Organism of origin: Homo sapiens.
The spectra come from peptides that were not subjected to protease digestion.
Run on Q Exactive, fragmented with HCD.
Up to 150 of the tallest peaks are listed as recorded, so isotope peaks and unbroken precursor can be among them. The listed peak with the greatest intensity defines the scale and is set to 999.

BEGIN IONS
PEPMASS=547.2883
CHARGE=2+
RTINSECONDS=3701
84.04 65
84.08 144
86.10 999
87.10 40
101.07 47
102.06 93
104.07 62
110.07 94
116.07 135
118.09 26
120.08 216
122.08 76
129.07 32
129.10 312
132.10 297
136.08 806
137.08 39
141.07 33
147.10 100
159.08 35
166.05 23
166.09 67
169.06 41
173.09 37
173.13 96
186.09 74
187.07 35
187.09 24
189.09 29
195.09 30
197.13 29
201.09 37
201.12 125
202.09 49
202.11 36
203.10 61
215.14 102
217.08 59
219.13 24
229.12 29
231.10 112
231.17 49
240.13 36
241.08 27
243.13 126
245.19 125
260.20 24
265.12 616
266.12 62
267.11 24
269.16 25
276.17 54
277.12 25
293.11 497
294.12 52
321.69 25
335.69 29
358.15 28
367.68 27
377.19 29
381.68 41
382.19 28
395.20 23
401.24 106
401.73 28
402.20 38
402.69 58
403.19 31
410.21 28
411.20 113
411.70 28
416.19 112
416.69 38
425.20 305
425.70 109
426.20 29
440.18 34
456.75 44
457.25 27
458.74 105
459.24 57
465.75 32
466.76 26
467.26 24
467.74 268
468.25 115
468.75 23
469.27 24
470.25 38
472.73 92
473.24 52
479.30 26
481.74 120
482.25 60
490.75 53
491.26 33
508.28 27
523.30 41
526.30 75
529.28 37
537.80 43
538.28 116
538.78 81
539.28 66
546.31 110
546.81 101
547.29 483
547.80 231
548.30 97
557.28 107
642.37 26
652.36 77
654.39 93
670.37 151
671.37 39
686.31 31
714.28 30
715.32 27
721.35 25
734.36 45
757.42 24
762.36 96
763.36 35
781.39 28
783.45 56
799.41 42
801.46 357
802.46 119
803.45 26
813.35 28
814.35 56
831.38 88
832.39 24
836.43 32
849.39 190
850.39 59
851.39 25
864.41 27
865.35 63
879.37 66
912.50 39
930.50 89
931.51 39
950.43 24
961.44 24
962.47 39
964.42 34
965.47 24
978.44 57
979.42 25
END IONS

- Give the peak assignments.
  y(1)+ 132.10 | y(2)+ 245.19 | y(4)+ 469.27 | y(5)+ 526.30 | y(6)+ 654.39 | y(7)+ 801.46 | y(7)++ 401.24 | y(8)+ 930.50 | y(8)++ 465.75 | b(2)+ 293.11 | b(3)+ 440.18 | b(6)+ 762.36 | b(6)++ 381.68 | b(7)+ 849.39 | b(7)++ 425.20 | b(8)+ 962.47 | b(8)++ 481.74 | y(5)-H2O+ 508.28 | y(7)-H2O+ 783.45 | y(8)-H2O+ 912.50 | y(8)-H2O++ 456.75 | b(7)-H2O+ 831.38 | b(7)-H2O++ 416.19 | b(8)-H2O++ 472.73 | a(2)+ 265.12 | a(6)+ 734.36 | prec-H2O++ 538.28 | prec++ 547.29 | SL-CO internal 173.13 | GH internal 195.09 | SL internal 201.12 | FK internal 276.17 | EF internal 277.12 | GHSL internal 395.20 | FKGH internal 470.25 | immonium E-H2O 84.04 | immonium K-NH3 84.08 | immonium L/I 86.10 | immonium E 102.06 | immonium H 110.07 | immonium F 120.08 | immonium Y 136.08 | immonium L/I M+1 87.10 | immonium Y M+1 137.08 | a(2)+ M+1 266.12 | b(2)+ M+1 294.12 | b(6)++ M+1 382.19 | b(7)++ M+1 425.70 | y(8)-H2O++ M+1 457.25 | b(8)-H2O++ M+1 473.24 | b(8)++ M+1 482.25 | prec-H2O++ M+1 538.78 | prec++ M+1 547.80 | b(6)+ M+1 763.36 | y(7)+ M+1 802.46 | b(7)-H2O+ M+1 832.39 | b(7)+ M+1 850.39 | b(7)+ M+2 851.39 | y(8)+ M+1 931.51

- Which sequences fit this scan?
  YEFKGHSLL - 99%

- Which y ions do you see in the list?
  y1, y2, y4, y5, y6, y7 and y8.

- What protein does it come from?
  Poly [ADP-ribose] polymerase tankyrase-1 (TNKS, O95271), residues 486 to 494 (not unique: other genes encoding it, 1).